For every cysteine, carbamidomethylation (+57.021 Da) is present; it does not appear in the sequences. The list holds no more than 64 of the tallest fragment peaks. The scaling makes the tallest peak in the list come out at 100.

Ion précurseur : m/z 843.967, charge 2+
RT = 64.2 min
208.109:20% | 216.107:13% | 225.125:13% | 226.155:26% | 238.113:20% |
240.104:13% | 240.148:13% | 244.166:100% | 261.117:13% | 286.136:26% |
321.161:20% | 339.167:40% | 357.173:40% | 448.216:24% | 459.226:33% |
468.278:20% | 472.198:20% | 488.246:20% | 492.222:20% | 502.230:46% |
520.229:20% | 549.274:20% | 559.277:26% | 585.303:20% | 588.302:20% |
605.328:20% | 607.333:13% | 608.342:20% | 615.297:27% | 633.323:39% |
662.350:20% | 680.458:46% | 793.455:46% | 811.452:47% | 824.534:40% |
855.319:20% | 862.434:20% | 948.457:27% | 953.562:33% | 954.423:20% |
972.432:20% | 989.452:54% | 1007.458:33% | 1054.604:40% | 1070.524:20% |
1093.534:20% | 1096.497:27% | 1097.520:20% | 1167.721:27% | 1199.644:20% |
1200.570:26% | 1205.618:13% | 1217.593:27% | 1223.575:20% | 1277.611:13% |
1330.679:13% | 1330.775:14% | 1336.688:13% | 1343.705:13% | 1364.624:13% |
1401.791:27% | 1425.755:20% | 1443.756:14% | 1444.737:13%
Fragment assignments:
226.155 y2-H2O
244.166 y2
286.136 b3
339.167 b4-H2O
357.173 b4
468.278 y9-H2O^2
502.230 b5-H2O
520.229 b5
605.328 a6
633.323 b6
680.458 y6
793.455 y15^2
824.534 y8
953.562 y9
989.452 b10-H2O
1007.458 b10
1054.604 y10
1167.721 y11
1217.593 b12
1330.679 b13
1330.775 y12
1401.791 y13
1425.755 b14-H2O
1443.756 b14
Candidate sequences:
#1 TPSAYLTEGSPILIPK (99%)
Chemical formula: C78H127N17O24; Calculated mass: 1685.9240 Da; Matched intensity: 51%; Order taken from the database: P2-S3, G9-S10, P11-I12, P15-K16

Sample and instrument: Species: Oncorhynchus mykiss. Sample details: material: posterior intestinal mucosa; treatment: Yersinia ruckeri biotype 2 (A7959-11) bath exposure; time: 3 days post exposure; extract: FASP tryptic digest. The protease here was trypsin. Spectrometer: TripleTOF 5600.